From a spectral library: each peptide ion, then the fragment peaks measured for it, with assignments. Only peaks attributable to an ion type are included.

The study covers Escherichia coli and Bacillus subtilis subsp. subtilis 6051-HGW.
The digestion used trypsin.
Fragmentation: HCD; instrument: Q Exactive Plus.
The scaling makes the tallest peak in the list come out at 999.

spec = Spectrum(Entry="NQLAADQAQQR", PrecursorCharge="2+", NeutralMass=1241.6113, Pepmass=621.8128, msms=[
    (87.056,113,"a1"),
    (175.119,93,"y1"),
    (226.082,421,"b2-NH3"),
    (243.108,958,"b2"),
    (339.167,98,"b3-NH3"),
    (356.196,492,"b3"),
    (630.329,410,"y5"),
    (745.355,131,"y6"),
    (816.392,642,"y7"),
    (887.430,999,"y8"),
    (1000.509,636,"y9")
])
Probability correct: 99%

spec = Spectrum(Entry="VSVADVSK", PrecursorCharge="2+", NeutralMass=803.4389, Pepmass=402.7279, msms=[
    (72.081,999,"V immonium"),
    (129.102,30,"y1-H2O"),
    (147.113,35,"y1"),
    (159.113,217,"a2"),
    (169.098,11,"b2-H2O"),
    (187.108,177,"b2"),
    (216.135,13,"y2-H2O"),
    (234.144,74,"y2"),
    (268.166,19,"b3-H2O"),
    (286.140,47,"int(VAD)"),
    (333.214,21,"y3"),
    (373.172,39,"int(SVAD)"),
    (448.240,49,"y4"),
    (454.232,11,"b5-H2O"),
    (472.243,13,"b5"),
    (519.278,94,"y5"),
    (618.345,48,"y6")
])
Probability correct: 99%

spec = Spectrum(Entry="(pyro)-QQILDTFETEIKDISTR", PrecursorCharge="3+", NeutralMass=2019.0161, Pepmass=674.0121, msms=[
    (175.119,95,"y1"),
    (212.103,108,"a2"),
    (240.098,866,"b2"),
    (277.120,95,"int(FE)"),
    (325.187,721,"a3"),
    (353.181,999,"b3"),
    (363.199,156,"y3"),
    (476.284,325,"y4"),
    (591.312,299,"y5"),
    (596.318,115,"y10^2+"),
    (669.845,301,"y11^2+"),
    (711.374,94,"y12-H2O^2+"),
    (719.406,449,"y6"),
    (720.374,619,"y12^2+"),
    (768.881,327,"y13-H2O^2+"),
    (777.882,956,"y13^2+"),
    (832.488,400,"y7"),
    (834.426,730,"y14^2+"),
    (1062.579,396,"y9"),
    (1191.627,300,"y10")
])
Probability correct: 99%

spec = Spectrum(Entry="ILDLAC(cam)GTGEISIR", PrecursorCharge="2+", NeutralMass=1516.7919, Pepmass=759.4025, msms=[
    (175.119,76,"y1"),
    (185.127,30,"int(LA)"),
    (199.181,372,"a2"),
    (201.123,60,"int(IS)"),
    (227.175,225,"b2"),
    (229.119,135,"int(LD)"),
    (300.156,154,"int(DLA)"),
    (342.202,799,"b3"),
    (375.236,42,"y3"),
    (413.238,276,"int(LDLA)"),
    (460.187,32,"int(DLAC(cam))"),
    (488.317,41,"y4"),
    (617.365,45,"y5"),
    (674.378,237,"y6"),
    (775.418,73,"y7"),
    (832.455,508,"y8"),
    (992.483,999,"y9"),
    (1063.520,702,"y10"),
    (1176.589,197,"y11"),
    (1291.632,398,"y12")
])
Probability correct: 99%

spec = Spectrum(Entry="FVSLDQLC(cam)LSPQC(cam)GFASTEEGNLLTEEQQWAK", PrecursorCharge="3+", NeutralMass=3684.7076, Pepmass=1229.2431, msms=[
    (334.177,52,"b3"),
    (365.129,52,"int(C(cam)GF)"),
    (386.147,50,"int(PQC(cam))"),
    (404.229,415,"y3"),
    (443.171,44,"int(PQC(cam)G)"),
    (515.264,113,"y4-NH3"),
    (532.290,192,"y4"),
    (590.242,120,"int(PQC(cam)GF)"),
    (643.320,47,"y5-NH3"),
    (660.346,261,"y5"),
    (661.276,146,"int(PQC(cam)GFA)"),
    (690.348,137,"b6"),
    (785.422,87,"b7-H2O"),
    (789.389,373,"y6"),
    (803.436,220,"b7"),
    (900.427,97,"y7-H2O"),
    (918.435,378,"y7"),
    (945.451,52,"b8-H2O"),
    (946.435,46,"b8-NH3"),
    (963.459,112,"b8"),
    (1019.478,999,"y8"),
    (1058.525,45,"b9-H2O"),
    (1076.548,99,"b9"),
    (1077.552,100,"b9 M+1"),
    (1132.563,766,"y9"),
    (1145.556,172,"b10-H2O"),
    (1163.578,231,"b10"),
    (1245.645,230,"y10"),
    (1253.557,151,"y22-NH3^2+"),
    (1262.081,368,"y22^2+"),
    (1297.091,57,"y23-NH3^2+"),
    (1359.705,180,"y11"),
    (1416.711,465,"y12"),
    (1528.709,46,"y13-NH3"),
    (1545.761,242,"y13"),
    (1657.767,50,"y14-NH3"),
    (1674.793,206,"y14"),
    (1775.840,104,"y15"),
    (1776.830,136,"y15 M+1"),
    (1862.864,150,"y16"),
    (1863.852,195,"y16 M+1"),
    (1933.880,99,"y17")
])
Probability correct: 99%